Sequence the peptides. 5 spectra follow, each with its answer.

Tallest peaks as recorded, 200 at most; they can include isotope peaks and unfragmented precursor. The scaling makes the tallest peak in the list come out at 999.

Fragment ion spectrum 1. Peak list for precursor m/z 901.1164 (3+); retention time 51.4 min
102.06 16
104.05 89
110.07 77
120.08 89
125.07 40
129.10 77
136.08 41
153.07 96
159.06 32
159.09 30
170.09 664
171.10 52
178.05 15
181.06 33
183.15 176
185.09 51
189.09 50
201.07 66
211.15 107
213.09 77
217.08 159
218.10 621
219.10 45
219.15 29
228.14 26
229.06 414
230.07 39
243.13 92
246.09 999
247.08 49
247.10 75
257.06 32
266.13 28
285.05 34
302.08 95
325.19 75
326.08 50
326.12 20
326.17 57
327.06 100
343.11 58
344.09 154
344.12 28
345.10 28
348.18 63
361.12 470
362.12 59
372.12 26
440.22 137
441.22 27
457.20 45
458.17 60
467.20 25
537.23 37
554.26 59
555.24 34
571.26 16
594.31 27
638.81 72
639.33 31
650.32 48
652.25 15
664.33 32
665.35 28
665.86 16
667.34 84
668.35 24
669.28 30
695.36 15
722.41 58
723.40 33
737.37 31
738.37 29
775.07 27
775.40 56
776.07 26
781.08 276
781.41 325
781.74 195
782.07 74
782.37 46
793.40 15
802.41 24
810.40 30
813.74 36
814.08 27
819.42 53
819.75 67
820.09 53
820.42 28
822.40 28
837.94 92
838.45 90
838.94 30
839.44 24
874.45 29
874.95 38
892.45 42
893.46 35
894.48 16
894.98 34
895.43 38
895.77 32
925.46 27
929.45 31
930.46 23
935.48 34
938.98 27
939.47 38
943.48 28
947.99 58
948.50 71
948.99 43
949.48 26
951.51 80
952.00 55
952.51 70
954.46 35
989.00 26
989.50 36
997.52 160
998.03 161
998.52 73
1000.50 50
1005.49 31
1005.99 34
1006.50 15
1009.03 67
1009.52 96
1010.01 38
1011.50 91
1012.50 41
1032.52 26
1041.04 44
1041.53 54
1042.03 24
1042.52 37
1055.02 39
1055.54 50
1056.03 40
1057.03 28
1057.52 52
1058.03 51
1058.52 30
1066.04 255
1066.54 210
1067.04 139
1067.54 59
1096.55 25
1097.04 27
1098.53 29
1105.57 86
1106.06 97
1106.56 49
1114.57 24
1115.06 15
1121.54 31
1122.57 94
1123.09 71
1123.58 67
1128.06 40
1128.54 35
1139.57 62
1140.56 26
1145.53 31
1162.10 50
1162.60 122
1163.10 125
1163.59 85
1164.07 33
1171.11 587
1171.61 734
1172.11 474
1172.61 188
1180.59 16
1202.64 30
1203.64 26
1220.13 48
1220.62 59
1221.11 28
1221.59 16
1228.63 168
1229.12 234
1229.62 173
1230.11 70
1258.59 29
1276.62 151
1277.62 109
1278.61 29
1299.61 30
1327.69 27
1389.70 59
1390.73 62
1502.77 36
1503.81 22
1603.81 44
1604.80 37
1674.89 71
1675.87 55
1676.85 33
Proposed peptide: NMDPLNDNIATLLHQSSDKFVSEL - confident
Mods: none
Calculated mass: 2700.3065 Da
Precursor error: +7.7 ppm
Matched intensity: 67%
Protein's organism: Homo sapiens
Fragment assignments:
246.09	b2
1171.61	y21 2+ isotope
218.10	a2
1171.11	y21 2+
1172.11	y21 2+ 2nd isotope
361.12	b3
229.06	b2-NH3
781.41	y21 3+ isotope
781.08	y21 3+
1066.04	y19 2+
1229.12	y22 2+ isotope
1066.54	y19 2+ isotope
781.74	y21 3+ 2nd isotope
1172.61	y21 2+ 3rd isotope
183.15	PL-CO internal
1229.62	y22 2+ 2nd isotope
1228.63	y22 2+
217.08	SE internal
344.09	b3-NH3
1276.62	y11
1067.04	y19 2+ 2nd isotope
440.22	DPLN internal
1163.10	y21-NH3 2+ isotope
1162.60	y21-NH3 2+
1277.62	y11 isotope
211.15	PL internal
1122.57	y20 2+
837.94	y15 2+
243.13	y2-H2O
1011.50	y9
838.45	y15 2+ isotope
104.05	Imm-M
120.08	Imm-F
1163.59	y21-NH3 2+ 2nd isotope
667.34	PLNDNI internal
951.51	y17 2+
110.07	Imm-H
213.09	DP internal
325.19	PLN internal
247.10	b2 isotope
782.07	y21 3+ 3rd isotope
638.81	y11 2+
1674.89	y15
952.51	y17 2+ 2nd isotope
1009.03	y18 2+
348.18	y3
1139.57	y10
458.17	b4
362.12	b3 isotope
554.26	PLNDN internal
1067.54	y19 2+ 3rd isotope
1389.70	y12
722.41	y6
343.11	b3-H2O
326.17	DPL internal
952.00	y17 2+ isotope
819.42	y7-H2O
1057.52	y19-NH3 2+
1058.03	y19-NH3 2+ isotope
185.09	DP-CO internal
1000.50	y18-NH3 2+
189.09	SE-CO internal
1162.10	y21-H2O 2+
247.08	MD internal
457.20	LNDN internal
219.10	a2 isotope
1128.06	b20 2+
895.43	parent-NH3 3+
1502.77	y13
895.77	parent-NH3 3+ isotope
1121.54	y10-H2O
266.13	HQ internal
344.12	NDN internal
820.42	y7-NH3
594.31	y5
441.22	DPLN internal isotope
1140.56	y10 isotope
228.14	LN internal
668.35	PLNDNI internal isotope
802.41	y14 2+
102.06	Imm-E
571.26	b5
894.48	y16 2+
695.36	y12 2+

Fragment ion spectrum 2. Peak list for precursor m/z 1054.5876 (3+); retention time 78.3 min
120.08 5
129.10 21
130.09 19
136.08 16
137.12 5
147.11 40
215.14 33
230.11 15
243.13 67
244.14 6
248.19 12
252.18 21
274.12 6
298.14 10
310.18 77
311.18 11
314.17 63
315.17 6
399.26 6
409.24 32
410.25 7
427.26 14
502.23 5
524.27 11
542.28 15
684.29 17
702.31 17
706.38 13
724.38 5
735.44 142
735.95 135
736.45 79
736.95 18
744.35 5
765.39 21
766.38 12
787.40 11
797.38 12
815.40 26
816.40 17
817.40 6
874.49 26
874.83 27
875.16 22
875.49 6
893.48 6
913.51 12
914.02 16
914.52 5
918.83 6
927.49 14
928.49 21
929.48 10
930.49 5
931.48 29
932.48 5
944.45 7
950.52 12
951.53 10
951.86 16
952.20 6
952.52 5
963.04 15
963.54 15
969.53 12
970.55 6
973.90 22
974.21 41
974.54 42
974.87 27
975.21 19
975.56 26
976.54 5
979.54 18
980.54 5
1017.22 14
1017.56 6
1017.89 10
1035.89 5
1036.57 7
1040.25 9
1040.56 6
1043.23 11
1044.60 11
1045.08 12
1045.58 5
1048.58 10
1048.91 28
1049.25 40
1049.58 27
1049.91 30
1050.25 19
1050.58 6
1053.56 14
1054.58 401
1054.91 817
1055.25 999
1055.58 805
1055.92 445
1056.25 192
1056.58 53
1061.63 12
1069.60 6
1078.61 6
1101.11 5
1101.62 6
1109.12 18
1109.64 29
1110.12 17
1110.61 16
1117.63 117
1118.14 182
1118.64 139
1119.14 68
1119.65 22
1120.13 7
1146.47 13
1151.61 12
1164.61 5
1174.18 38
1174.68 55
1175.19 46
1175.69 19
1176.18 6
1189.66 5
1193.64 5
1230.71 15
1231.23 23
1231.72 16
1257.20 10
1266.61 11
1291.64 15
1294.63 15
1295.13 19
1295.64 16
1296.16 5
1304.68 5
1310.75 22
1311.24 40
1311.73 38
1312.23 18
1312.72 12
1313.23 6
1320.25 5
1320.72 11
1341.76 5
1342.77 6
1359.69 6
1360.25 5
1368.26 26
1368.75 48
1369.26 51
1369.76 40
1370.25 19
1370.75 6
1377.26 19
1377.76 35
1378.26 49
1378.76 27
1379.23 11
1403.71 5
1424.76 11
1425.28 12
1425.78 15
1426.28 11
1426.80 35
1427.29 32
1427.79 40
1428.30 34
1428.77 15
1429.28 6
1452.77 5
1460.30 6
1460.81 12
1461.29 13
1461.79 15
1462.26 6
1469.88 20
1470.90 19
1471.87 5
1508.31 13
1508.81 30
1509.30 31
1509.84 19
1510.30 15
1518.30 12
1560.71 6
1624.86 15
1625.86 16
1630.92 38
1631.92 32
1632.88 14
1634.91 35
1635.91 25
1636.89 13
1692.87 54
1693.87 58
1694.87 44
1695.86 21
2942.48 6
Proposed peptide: LEALDC[Carbamidomethyl]ILPPTRPTDKPLRLPLQDVYK - probable
Mods: carbamidomethylation on C6
Calculated mass: 3160.7318 Da
Precursor error: +2.9 ppm
Matched intensity: 32%
Fragment assignments:
1118.14	y19 2+ isotope
735.44	y12 2+
1118.64	y19 2+ 2nd isotope
735.95	y12 2+ isotope
1117.63	y19 2+
736.45	y12 2+ 2nd isotope
310.18	y2
1119.14	y19 2+ 3rd isotope
243.13	b2
314.17	b3
1693.87	b15 isotope
1174.68	y20 2+ isotope
1692.87	b15
1369.26	b24-NH3 2+ isotope
1378.26	b24 2+ 2nd isotope
1368.75	b24-NH3 2+
1175.19	y20 2+ 2nd isotope
1694.87	b15 2nd isotope
147.11	y1
1427.79	b25 2+ 2nd isotope
1049.25	parent-NH3 3+ isotope
1369.76	b24-NH3 2+ 2nd isotope
1174.18	y20 2+
1377.76	b24 2+ isotope
1426.80	b25 2+
215.14	a2
1427.29	b25 2+ isotope
409.24	y3
1509.30	b26 2+ 2nd isotope
1508.81	b26 2+ isotope
1048.91	parent-NH3 3+
1378.76	b24 2+ 3rd isotope
1049.58	parent-NH3 3+ 2nd isotope
815.40	b7
1368.26	y23 2+
129.10	y1-H2O
1695.86	b15 3rd isotope
928.49	b8
1469.88	y12
1175.69	y20 2+ 3rd isotope
1377.26	b24 2+
1370.25	b24-NH3 2+ 3rd isotope
130.09	y1-NH3
1470.90	y12 isotope
736.95	y12 2+ 3rd isotope
1109.12	y19-NH3 2+
684.29	b6-H2O
702.31	b6
816.40	b7 isotope
136.08	Imm-Y
542.28	b5
1230.71	y21 2+
427.26	b4
1508.31	b26 2+
1460.81	y25 2+ isotope
797.38	b7-H2O
524.27	y4
311.18	y2 isotope
787.40	a7
1048.58	parent-H2O 3+
410.25	y3 isotope
315.17	b3 isotope
817.40	b7 2nd isotope
244.14	b2 isotope
274.12	C[Carbamidomethyl]I internal
399.26	a4
1460.30	y25 2+
502.23	LDC[Carbamidomethyl]I internal

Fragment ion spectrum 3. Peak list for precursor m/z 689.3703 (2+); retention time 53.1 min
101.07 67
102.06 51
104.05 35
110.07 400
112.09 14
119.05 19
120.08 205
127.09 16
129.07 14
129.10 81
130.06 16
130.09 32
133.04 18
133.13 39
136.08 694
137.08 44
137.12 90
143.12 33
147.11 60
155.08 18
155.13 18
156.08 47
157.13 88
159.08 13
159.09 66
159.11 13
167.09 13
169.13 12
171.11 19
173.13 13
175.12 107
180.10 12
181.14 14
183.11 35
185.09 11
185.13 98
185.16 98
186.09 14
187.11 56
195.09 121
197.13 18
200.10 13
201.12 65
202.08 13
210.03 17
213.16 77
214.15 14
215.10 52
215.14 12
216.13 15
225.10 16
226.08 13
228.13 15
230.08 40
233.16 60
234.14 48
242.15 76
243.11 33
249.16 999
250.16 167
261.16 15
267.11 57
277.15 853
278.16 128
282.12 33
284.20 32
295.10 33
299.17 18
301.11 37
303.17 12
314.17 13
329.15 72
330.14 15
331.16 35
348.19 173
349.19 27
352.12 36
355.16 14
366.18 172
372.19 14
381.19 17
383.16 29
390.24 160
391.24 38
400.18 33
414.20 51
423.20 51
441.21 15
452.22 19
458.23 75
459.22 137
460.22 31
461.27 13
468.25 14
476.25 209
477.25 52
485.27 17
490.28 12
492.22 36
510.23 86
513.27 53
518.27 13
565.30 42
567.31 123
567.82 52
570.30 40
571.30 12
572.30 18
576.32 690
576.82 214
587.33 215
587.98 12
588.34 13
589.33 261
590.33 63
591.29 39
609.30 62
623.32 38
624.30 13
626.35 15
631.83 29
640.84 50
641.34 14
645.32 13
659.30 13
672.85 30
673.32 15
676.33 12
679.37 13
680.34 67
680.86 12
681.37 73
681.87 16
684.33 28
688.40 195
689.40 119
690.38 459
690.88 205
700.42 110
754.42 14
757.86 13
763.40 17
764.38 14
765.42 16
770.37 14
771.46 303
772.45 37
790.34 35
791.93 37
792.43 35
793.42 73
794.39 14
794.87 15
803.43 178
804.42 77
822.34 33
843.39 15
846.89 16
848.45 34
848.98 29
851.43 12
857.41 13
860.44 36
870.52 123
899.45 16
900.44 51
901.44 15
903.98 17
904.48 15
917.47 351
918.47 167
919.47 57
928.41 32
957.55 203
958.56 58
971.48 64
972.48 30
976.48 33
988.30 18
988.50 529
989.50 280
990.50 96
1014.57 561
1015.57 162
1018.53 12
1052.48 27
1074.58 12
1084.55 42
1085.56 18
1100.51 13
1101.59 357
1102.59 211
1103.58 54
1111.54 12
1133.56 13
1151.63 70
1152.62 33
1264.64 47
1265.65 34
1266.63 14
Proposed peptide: LYLANDVIQNSK - confident
Mods: none
Calculated mass: 1376.7300 Da
Precursor error: -2.9 ppm
Matched intensity: 51%
Fragment assignments:
249.16	a2
277.15	b2
136.08	Imm-Y
988.50	y9
1101.59	y10
917.47	y8
989.50	y9 isotope
589.33	y5
1102.59	y10 isotope
476.25	y4
803.43	y7
348.19	y3
918.47	y8 isotope
250.16	a2 isotope
390.24	b3
459.22	y4-NH3
278.16	b2 isotope
185.13	LA internal
185.16	VI-CO internal
990.50	y9 2nd isotope
157.13	LA-CO internal
129.10	y1-H2O
804.42	y7 isotope
213.16	VI internal
242.15	IQ internal
458.23	y4-H2O
329.15	NDV internal
101.07	Imm-Q
971.48	y9-NH3
590.33	y5 isotope
147.11	y1
919.47	y8 2nd isotope
187.11	DV-CO internal
215.10	DV internal
477.25	y4 isotope
900.44	y8-NH3
414.20	LAND internal
234.14	y2
1264.64	y11
137.08	Imm-Y isotope
1084.55	y10-NH3
230.08	ND internal
391.24	b3 isotope
301.11	AND internal
331.16	y3-NH3
1265.65	y11 isotope
243.11	QN internal
400.18	ANDV internal
130.09	y1-NH3
460.22	y4-NH3 isotope
972.48	y9-NH3 isotope
349.19	y3 isotope
572.30	y5-NH3
299.17	LAN internal
1085.56	y10-NH3 isotope
899.45	y8-H2O
216.13	y2-H2O
330.14	QNS internal
673.32	b6-NH3
901.44	y8-NH3 isotope
214.15	IQ-CO internal
186.09	AN internal
461.27	b4
202.08	NS internal
680.86	parent-NH3 2+

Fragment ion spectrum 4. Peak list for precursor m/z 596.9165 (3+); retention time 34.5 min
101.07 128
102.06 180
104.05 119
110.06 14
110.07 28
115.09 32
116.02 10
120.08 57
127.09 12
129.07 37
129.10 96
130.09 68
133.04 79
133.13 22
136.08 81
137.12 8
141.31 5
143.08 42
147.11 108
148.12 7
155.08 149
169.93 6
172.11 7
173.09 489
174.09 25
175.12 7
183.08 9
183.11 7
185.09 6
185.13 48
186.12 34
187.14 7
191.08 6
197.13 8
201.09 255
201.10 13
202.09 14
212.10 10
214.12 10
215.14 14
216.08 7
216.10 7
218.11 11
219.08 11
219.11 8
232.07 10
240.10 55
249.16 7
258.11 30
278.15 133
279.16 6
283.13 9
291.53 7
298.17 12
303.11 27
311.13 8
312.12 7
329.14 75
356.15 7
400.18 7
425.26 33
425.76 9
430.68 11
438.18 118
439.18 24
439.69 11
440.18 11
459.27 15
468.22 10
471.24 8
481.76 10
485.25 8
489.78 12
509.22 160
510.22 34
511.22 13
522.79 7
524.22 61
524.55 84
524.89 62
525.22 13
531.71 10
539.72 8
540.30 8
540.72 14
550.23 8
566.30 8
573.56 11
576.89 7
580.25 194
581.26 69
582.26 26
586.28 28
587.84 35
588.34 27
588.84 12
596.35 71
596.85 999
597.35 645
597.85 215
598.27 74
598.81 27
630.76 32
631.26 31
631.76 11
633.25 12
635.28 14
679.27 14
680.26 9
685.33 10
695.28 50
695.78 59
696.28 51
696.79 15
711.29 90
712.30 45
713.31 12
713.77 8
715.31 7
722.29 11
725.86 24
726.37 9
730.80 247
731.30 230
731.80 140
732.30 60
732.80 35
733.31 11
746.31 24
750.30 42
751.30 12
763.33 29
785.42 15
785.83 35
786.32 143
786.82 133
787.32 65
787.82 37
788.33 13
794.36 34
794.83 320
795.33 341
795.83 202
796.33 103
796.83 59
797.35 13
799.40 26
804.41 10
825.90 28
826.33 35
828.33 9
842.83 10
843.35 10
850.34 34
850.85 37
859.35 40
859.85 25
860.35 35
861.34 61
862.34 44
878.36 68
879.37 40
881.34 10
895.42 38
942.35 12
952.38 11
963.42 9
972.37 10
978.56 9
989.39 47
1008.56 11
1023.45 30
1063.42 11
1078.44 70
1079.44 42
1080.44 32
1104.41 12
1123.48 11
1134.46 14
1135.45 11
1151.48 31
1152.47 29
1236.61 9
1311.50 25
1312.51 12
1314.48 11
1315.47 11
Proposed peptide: AEQAERYDDMAAC[Carbamidomethyl]MK - confident
Mods: carbamidomethylation on C13
Calculated mass: 1787.7277 Da
Precursor error: -0.0 ppm
Matched intensity: 57%
Protein's organism: Homo sapiens
Fragment assignments:
173.09	a2
795.33	y13 2+ isotope
794.83	y13 2+
201.09	b2
730.80	y12 2+
731.30	y12 2+ isotope
795.83	y13 2+ 2nd isotope
580.25	y5
102.06	Imm-E
509.22	y4
786.32	y13-NH3 2+
731.80	y12 2+ 2nd isotope
278.15	y2
786.82	y13-NH3 2+ isotope
101.07	Imm-Q
104.05	Imm-M
438.18	y3
147.11	y1
796.33	y13 2+ 3rd isotope
129.10	y1-H2O
711.29	y6
136.08	Imm-Y
133.04	Imm-C(cam)
329.14	b3
1078.44	b9
581.26	y5 isotope
130.09	y1-NH3
787.32	y13-NH3 2+ 2nd isotope
732.30	y12 2+ 3rd isotope
695.78	y11 2+ isotope
240.10	EQ-H2O internal
696.28	y11 2+ 2nd isotope
695.28	y11 2+
712.30	y6 isotope
1079.44	b9 isotope
143.08	AA internal
859.35	y14 2+
787.82	y13-NH3 2+ 3rd isotope
850.85	y14-H2O 2+ isotope
785.83	y13-H2O 2+
826.33	y7
860.35	y14 2+ 2nd isotope
850.34	y14-H2O 2+
510.22	y4 isotope
115.09	AA-CO internal
630.76	y10 2+
1080.44	b9 2nd isotope
631.26	y10 2+ isotope
258.11	EQ internal
303.11	AAC[Carbamidomethyl] internal
859.85	y14 2+ isotope
174.09	a2 isotope
439.18	y3 isotope
696.79	y11 2+ 3rd isotope
202.09	b2 isotope
511.22	b5-H2O
713.31	y6 2nd isotope
1104.41	y9
722.29	y12-NH3 2+
232.07	AC[Carbamidomethyl] internal
685.33	b6
183.08	b2-H2O
963.42	b8
485.25	QAER internal
539.72	b9 2+
311.13	b3-H2O
356.15	y6 2+
148.12	y1 isotope
312.12	b3-NH3
400.18	b4
279.16	y2 isotope

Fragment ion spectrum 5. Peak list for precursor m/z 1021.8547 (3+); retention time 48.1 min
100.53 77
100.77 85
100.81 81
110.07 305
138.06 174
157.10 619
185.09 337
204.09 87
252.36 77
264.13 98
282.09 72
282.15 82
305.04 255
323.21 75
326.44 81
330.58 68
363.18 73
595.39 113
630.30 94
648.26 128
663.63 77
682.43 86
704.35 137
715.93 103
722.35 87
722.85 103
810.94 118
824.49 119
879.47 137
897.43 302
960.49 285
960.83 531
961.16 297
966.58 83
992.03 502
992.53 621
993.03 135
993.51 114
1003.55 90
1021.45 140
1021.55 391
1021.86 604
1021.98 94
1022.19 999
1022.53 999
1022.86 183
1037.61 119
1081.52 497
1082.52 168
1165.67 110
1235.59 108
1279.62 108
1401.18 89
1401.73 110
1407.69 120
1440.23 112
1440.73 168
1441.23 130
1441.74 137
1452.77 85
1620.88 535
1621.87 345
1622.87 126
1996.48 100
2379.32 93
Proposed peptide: SPPPKTEAASDPQHPAASEGAAAAAASPPLLR - probable
Mods: none
Calculated mass: 3062.5421 Da
Precursor error: +0.0 ppm
Matched intensity: 70%
Protein's organism: Homo sapiens
Fragment assignments:
1022.19	parent 3+ isotope
1022.53	parent 3+ 2nd isotope
992.53	y21 2+ isotope
157.10	a2
1021.86	parent 3+
1620.88	y18
960.83	y30 3+ isotope
992.03	y21 2+
1081.52	b11
185.09	b2
110.07	Imm-H
961.16	y30 3+ 2nd isotope
960.49	y30 3+
1082.52	b11 isotope
1440.73	y30 2+ isotope
879.47	b9
1441.74	y30 2+ 3rd isotope
993.03	y21 2+ 2nd isotope
1441.23	y30 2+ 2nd isotope
824.49	y8
1037.61	y11
810.94	y18 2+
595.39	y5
1440.23	y30 2+
1165.67	y13
722.85	b14 2+ isotope
264.13	b3-H2O
722.35	b14 2+
682.43	y6
1452.77	y16
966.58	y10
282.15	b3
323.21	PPK internal
363.18	PQH internal

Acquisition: The sample material stems from Homo sapiens. Spectra were acquired by HCD fragmentation.